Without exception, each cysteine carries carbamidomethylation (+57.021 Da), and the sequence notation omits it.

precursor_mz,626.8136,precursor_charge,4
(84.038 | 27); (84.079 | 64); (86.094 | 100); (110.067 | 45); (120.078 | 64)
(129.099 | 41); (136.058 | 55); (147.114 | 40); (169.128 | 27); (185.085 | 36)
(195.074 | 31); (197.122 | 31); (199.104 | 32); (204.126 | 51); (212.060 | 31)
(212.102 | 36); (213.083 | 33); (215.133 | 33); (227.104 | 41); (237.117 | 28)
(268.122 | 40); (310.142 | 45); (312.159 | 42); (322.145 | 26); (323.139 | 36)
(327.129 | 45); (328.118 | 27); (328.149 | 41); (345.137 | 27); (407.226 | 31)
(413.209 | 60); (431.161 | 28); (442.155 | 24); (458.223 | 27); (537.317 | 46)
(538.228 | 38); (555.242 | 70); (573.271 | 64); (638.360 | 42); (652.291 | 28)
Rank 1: QTDIDPVPETLSDNNNLTYGIGK
Posterior probability: 90%
Chemical formula: C107H170N28O41
Explained intensity: 54%
Cleavages seen: 7 of 22
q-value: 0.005
Protein: Chemotaxis protein CheW (cheW, O25152)
Position in protein: 124-146
Species: Helicobacter pylori
Residues whose order the peaks leave open: Q1-D3, P6-L17, Y19-I21
Identified fragments: 147.11 y1+, 204.13 y2+, 537.32 y5+, 638.36 y6+, 345.14 b3+, 458.22 b4+, 573.27 b5+, 212.10 b2-H2O+, 213.08 b2-NH3+, 327.13 b3-H2O+, 328.12 b3-NH3+, 555.24 b5-H2O+, 652.29 b6-H2O+, 310.14 internal-PET-H2O, 312.16 internal-DPV, 322.15 internal-TYG, 328.15 internal-PET, 431.16 internal-SDNN, 84.08 Imm-K-NH3, 86.09 Imm-L/I

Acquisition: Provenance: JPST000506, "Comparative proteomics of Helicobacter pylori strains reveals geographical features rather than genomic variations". Sample details: organism: Helicobacter pylori. The enzyme used for digestion was trypsin.